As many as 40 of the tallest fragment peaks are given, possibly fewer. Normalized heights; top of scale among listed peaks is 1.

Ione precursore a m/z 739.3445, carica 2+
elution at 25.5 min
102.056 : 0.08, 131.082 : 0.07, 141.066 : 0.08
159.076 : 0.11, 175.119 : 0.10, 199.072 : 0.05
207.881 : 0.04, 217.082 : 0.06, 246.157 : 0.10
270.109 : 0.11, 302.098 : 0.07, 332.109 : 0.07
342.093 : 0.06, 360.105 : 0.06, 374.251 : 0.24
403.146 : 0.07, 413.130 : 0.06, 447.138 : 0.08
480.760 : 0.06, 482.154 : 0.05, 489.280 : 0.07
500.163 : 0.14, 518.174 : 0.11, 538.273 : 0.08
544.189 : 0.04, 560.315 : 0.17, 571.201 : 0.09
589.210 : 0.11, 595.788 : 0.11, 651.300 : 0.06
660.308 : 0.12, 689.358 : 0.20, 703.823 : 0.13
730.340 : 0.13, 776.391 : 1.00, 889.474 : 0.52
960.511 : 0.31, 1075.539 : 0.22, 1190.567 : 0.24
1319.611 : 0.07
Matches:
1) ASEDDALSEADKAR (confidence 99%)
Molecular formula: C58H96N18O27
Precursor error: +3.5 ppm
Share of listed intensity explained: 97%
Fragment matches: 776.39 (y7) | 889.47 (y8) | 960.51 (y9) | 374.25 (y3) | 1190.57 (y11) | 1075.54 (y10) | 689.36 (y6) | 560.32 (y5) | 500.16 (b5-H2O) | 703.82 (y13++) | 730.34 (precursor-H2O++) | 660.31 (y12++) | 159.08 (b2) | 270.11 (b3-H2O) | 518.17 (b5) | 595.79 (y11++) | 589.21 (b6) | 175.12 (y1) | 246.16 (y2) | 571.20 (b6-H2O) | 538.27 (y10++) | 102.06 (Imm-E) | 141.07 (b2-H2O) | 447.14 (internal SEDD) | 403.15 (b4) | 302.10 (internal DDA) | 489.28 (y4) | 131.08 (a2) | 1319.61 (y12) | 332.11 (internal SED) | 217.08 (internal SE) | 651.30 (y12-H2O++) | 342.09 (internal EDD-H2O) | 480.76 (y9++) | 360.11 (internal EDD) | 199.07 (internal SE-H2O)

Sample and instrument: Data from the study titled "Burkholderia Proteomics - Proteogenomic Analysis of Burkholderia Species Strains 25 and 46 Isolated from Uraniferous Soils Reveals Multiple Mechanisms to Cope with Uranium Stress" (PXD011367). Biological source: Burkholderia sp. H5.7(2011). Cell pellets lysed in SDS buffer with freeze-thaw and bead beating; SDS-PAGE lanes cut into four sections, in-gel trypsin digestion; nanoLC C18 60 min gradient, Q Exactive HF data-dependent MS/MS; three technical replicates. Recorded for this sample: strain: SRS-46; genome: SAMN08567954; material: cells; treatment: untreated (no uranium); dose: 0 µM uranium; time: 1 day; medium: 4 M medium with 0.04% yeast extract. Digest: trypsin.